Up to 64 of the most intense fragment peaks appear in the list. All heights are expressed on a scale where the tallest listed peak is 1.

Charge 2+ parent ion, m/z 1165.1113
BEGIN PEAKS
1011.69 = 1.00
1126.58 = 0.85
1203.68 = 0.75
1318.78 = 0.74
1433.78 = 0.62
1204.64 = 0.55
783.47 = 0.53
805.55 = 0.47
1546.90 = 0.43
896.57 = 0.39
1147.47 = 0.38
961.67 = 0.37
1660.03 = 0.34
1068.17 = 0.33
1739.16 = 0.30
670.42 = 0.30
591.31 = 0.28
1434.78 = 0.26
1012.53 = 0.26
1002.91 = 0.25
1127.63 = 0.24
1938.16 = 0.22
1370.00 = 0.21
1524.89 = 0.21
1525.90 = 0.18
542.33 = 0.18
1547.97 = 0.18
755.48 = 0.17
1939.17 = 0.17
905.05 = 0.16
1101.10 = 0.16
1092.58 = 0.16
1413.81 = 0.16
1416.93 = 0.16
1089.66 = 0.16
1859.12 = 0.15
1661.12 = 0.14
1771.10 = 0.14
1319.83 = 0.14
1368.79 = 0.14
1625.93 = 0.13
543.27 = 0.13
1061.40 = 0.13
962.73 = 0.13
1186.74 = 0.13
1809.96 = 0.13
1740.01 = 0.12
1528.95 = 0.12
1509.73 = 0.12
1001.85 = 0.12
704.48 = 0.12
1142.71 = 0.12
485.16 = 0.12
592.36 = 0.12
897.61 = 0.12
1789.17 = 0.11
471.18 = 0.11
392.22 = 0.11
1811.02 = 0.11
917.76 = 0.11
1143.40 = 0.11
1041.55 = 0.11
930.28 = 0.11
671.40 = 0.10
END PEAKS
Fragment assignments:
392.22 y4
591.31 y6
704.48 y7
805.55 y8
961.67 y10
1089.66 y11
1203.68 y12
1318.78 y13
1433.78 y14
1546.90 y15
1660.03 y16
1859.12 y18
930.28 y18 2+
1068.17 y20 2+
471.18 b3
542.33 b4
670.42 b5
783.47 b6
896.57 b7
1126.58 b9
1368.79 b11
1524.89 b13
1625.93 b14
1739.16 b15
1809.96 b16
1938.16 b17
1186.74 y12-NH3
1528.95 y15-H2O
1771.10 y17-NH3
755.48 a6
1011.69 b8 or y19 2+
592.36 y6 isotope
671.40 b5 isotope
897.61 b7 isotope
962.73 y10 isotope
1127.63 b9 isotope
1204.64 y12 isotope
1319.83 y13 isotope
1434.78 y14 isotope
1525.90 b13 isotope
1547.97 y15 isotope
1661.12 y16 isotope
1740.01 b15 isotope
1811.02 b16 isotope
1939.17 b17 isotope
Best hit: [Carbamidomethyl]-HIYAQIIDDNKGVTLAQASSK
P(correct): 70%
Runners-up: H[Carbamidomethyl]IYAQIIDDNKGVTLAQASSK - 20%
The peaks do not settle the modification site.
Protein: Large ribosomal subunit protein uL18 (rplR, A6QJ76)
Position in protein: 39-59
Organism: Staphylococcus aureus
Precursor neutral mass: 2328.208 Da

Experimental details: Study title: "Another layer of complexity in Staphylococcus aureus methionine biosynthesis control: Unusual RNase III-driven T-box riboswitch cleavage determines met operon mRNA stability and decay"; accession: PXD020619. Species of origin: Staphylococcus aureus subsp. aureus str. Newman. Recorded for this sample: strain: Newman; material: cells; medium: chemically defined medium without methionine; treatment: methionine addition after methionine deprivation; dose: 10 mM methionine. Proteins were digested with trypsin. The fragment scans are low resolution (about ±0.5 m/z).